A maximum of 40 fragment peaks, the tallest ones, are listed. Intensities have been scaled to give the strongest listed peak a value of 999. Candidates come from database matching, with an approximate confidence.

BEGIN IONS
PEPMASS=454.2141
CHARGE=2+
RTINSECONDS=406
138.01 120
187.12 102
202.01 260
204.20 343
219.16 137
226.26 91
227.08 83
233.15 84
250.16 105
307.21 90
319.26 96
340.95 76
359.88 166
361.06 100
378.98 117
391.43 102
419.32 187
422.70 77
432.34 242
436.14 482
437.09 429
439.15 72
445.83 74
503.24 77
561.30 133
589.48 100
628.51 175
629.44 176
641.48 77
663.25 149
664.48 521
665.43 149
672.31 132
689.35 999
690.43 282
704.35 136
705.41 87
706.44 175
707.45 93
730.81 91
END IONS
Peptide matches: {"AM(+15.99)QELDGK": "99%"}
Mods: oxidation on M2; Chemical formula: C36H62N10O15S; Monoisotopic mass: 906.4117 Da; Error: +2.2 ppm; Bond coverage: 5 of 7; Order not fixed by the main ion series: A1-M2, G7-K8
Peak identities: 204.20 y2+, 319.26 y3+, 432.34 y4+, 561.30 y5+, 689.35 y6+, 219.16 b2+, 704.35 b6+, 187.12 y2-NH3+, 690.43 y6+ iso1

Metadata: Taxon: Bombyx mori. Sample conditions: strain: BmN4; material: cell lysate; extract: anti-Ago3 immunoprecipitate. Protein cleavage by trypsin. Acquisition: CID on LTQ Orbitrap Velos. The fragment scans are low resolution (about ±0.5 m/z).